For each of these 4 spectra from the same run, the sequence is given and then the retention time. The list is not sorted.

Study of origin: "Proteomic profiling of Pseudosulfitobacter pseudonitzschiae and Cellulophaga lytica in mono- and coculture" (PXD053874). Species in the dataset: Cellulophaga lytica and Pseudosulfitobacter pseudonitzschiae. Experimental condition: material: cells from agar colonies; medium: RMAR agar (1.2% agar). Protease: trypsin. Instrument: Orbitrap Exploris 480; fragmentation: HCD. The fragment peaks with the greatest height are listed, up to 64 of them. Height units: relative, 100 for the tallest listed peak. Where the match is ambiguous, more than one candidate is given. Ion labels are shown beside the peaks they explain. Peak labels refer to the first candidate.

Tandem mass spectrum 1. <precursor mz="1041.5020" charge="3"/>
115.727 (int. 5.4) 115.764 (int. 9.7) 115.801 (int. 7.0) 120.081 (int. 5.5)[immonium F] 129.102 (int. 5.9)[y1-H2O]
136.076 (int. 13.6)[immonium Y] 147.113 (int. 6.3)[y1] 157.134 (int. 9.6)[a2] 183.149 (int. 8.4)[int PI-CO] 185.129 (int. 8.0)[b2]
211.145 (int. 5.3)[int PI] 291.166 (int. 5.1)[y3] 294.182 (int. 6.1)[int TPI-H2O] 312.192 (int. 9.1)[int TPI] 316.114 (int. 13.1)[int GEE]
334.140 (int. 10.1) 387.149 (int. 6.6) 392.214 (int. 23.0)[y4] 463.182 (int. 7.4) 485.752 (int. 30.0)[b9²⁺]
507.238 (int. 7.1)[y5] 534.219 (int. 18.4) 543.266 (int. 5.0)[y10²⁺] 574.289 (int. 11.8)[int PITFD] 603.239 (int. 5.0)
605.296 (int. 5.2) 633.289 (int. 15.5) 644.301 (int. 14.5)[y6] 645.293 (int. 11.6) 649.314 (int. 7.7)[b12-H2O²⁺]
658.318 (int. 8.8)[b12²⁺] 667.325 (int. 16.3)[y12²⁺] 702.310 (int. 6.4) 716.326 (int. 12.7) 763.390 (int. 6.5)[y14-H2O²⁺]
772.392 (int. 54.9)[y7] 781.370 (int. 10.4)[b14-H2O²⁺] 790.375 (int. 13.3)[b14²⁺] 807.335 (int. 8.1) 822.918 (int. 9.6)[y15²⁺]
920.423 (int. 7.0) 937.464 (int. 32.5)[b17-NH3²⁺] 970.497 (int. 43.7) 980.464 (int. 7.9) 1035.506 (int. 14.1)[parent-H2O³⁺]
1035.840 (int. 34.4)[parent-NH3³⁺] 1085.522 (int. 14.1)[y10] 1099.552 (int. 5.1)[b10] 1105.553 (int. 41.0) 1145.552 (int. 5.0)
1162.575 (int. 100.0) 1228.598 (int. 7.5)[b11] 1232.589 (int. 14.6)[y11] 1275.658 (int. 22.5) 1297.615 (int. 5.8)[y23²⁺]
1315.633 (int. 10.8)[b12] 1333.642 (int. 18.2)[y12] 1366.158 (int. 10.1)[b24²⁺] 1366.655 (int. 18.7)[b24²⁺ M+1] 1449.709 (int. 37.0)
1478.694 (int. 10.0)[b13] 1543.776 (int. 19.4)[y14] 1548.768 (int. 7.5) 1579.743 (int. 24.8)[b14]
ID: ALTGWVERGEESYTPITFDPTKHDTGSK
Probability correct: 90%
Elution time: 30.5 minutes

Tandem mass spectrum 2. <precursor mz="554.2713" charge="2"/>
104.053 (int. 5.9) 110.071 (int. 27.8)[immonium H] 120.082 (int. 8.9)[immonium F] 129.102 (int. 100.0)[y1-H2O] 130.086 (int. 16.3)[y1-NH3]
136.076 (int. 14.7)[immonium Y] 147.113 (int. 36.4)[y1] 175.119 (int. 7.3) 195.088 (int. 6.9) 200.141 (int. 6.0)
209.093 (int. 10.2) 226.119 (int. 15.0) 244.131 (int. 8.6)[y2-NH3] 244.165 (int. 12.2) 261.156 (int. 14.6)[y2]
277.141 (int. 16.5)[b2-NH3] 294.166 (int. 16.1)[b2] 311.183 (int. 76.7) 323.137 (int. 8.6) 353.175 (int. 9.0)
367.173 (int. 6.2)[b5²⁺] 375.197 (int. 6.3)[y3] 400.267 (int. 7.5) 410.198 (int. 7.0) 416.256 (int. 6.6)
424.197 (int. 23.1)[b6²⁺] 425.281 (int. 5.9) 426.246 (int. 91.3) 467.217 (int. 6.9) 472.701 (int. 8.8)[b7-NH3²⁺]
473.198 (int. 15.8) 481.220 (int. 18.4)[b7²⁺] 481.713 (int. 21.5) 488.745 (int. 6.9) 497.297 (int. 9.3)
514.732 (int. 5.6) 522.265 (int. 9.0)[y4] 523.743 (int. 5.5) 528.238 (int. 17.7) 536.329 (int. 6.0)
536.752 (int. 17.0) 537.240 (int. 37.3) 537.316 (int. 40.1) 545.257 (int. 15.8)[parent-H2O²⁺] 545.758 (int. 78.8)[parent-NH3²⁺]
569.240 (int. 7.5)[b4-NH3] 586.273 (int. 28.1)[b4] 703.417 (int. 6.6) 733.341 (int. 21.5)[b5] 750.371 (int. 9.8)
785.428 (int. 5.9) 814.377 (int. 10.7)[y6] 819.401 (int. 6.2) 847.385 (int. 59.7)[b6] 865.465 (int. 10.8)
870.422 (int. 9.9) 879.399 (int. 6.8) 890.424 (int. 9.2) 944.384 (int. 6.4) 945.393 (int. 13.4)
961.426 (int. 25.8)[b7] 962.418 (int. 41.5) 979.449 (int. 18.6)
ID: HRYEFNNK
Probability correct: 99%
Elution time: 8.4 minutes

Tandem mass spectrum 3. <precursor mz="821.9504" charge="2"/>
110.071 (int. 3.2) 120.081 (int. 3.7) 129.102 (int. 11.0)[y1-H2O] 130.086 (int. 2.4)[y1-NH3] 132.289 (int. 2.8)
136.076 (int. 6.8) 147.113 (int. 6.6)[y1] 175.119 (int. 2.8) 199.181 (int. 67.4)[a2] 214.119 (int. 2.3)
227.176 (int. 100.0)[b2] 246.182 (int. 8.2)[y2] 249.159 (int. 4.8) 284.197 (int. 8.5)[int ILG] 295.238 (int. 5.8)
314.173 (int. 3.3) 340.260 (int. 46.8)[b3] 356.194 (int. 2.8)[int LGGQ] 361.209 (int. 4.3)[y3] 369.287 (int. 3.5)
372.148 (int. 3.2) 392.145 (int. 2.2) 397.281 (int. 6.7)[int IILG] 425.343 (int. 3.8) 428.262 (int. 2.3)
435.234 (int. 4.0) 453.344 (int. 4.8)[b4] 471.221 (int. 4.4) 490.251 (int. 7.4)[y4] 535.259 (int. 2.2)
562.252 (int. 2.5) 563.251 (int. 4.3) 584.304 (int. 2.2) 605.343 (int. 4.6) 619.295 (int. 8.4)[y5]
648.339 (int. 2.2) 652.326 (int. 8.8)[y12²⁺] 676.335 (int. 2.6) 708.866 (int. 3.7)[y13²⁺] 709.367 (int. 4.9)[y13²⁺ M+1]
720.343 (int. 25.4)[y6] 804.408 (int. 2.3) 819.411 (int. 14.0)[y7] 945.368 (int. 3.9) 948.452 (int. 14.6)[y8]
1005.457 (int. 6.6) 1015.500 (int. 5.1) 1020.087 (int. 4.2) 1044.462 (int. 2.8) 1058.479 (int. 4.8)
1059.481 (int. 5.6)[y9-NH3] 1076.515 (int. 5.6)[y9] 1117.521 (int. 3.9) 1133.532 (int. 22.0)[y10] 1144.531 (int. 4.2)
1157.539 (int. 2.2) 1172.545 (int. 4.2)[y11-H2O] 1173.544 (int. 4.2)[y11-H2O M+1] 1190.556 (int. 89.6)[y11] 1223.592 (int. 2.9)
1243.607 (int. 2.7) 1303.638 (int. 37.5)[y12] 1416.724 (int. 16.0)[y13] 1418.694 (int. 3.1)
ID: LIILGGQEVTEEDVK
Probability correct: 99%
Elution time: 31.1 minutes

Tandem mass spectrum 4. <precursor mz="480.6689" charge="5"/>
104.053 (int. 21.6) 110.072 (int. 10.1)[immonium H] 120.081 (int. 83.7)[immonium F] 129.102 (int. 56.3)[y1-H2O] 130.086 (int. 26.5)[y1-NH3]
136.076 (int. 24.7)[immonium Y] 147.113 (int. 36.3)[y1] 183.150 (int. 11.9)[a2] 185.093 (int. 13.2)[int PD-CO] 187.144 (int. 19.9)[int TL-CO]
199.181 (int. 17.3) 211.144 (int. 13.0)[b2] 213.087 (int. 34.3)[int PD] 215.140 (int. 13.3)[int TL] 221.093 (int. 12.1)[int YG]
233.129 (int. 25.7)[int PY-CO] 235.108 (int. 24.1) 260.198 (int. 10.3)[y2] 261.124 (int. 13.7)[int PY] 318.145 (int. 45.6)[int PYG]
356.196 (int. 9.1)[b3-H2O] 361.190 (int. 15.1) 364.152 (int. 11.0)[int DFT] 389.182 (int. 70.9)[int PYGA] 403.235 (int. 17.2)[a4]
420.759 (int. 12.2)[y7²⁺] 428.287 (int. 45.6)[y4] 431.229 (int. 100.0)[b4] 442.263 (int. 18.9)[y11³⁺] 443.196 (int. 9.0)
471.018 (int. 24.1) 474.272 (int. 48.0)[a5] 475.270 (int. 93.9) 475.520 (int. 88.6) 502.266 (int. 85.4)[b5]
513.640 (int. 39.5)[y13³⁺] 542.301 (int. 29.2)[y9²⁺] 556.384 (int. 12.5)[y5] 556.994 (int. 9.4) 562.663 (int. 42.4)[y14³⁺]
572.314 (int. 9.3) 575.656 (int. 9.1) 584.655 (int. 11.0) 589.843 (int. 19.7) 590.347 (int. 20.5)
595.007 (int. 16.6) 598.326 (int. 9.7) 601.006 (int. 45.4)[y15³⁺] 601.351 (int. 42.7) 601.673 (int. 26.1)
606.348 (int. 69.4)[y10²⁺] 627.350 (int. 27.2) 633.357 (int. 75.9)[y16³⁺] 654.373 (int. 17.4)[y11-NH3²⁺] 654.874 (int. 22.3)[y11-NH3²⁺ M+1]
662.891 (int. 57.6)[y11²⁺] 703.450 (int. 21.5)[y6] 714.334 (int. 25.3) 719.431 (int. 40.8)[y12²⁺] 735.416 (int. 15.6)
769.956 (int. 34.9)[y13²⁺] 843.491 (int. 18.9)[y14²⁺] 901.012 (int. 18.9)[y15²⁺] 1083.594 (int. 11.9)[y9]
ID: LPYGAPDFTLIKNEHFKPALK
Probability correct: 99%
Elution time: 31.0 minutes